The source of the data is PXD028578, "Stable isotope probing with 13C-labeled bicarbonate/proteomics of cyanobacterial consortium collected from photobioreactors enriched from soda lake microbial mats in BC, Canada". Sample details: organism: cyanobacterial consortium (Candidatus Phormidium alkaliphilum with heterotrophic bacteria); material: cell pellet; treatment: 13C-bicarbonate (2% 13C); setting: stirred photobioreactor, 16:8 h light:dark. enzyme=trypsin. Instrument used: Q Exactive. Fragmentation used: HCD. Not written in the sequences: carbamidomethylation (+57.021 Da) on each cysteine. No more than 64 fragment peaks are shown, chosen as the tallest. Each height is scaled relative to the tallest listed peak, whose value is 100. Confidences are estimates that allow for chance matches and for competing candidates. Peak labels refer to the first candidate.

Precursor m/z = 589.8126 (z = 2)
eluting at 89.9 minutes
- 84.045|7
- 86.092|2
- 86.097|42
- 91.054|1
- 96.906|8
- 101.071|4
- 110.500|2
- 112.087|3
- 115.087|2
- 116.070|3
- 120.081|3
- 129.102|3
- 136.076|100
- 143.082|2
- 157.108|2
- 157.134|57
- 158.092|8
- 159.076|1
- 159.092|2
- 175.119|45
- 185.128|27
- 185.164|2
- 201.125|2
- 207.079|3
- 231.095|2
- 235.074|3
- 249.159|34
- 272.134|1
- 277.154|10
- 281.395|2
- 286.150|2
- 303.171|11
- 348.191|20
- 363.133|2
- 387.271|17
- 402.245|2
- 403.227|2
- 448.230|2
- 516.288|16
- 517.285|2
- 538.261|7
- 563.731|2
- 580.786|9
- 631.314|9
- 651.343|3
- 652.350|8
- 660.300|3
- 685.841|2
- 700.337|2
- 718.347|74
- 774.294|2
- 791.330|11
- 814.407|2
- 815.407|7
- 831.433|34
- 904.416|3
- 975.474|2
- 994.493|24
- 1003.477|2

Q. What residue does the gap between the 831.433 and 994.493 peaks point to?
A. They sit 163.060 apart, and that matches tyrosine (Y) (residue mass 163.063).

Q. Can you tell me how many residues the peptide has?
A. Peptide length = 10 residues.

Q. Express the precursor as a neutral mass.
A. It is 1177.611 Da, since (m/z − 1.00728) × 2 gives that value.

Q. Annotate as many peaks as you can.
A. y1 = 175.119 | y3 = 402.245 | y4 = 516.288 | y5 = 631.314 | y6 = 718.347 | y7 = 831.433 | y8 = 994.493 | b2 = 185.128 | b3 = 348.191 | y1-H2O = 157.108 | y1-NH3 = 158.092 | y2-NH3 = 286.150 | y6-H2O = 700.337 | y7-NH3 = 814.407 | a2 = 157.134 | internal-IY-CO = 249.159 | internal-IY = 277.154 | immonium Q-NH3 = 84.045 | immonium L/I = 86.097 | immonium Q = 101.071 | immonium R-NH3 = 112.087 | immonium Y = 136.076

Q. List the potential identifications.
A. AIYLSDNVQR
Certainty: 0.99

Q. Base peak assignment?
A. The annotation at m/z 136.076 is immonium Y, which stands for the immonium ion of tyrosine.

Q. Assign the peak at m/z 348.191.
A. At m/z 348.191: b3, corresponding to the first 3 residues (AIY), charge 1+.

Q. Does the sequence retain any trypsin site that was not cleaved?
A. Missed sites: 0.

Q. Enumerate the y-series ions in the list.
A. y1, y3, y4, y5, y6, y7 and y8.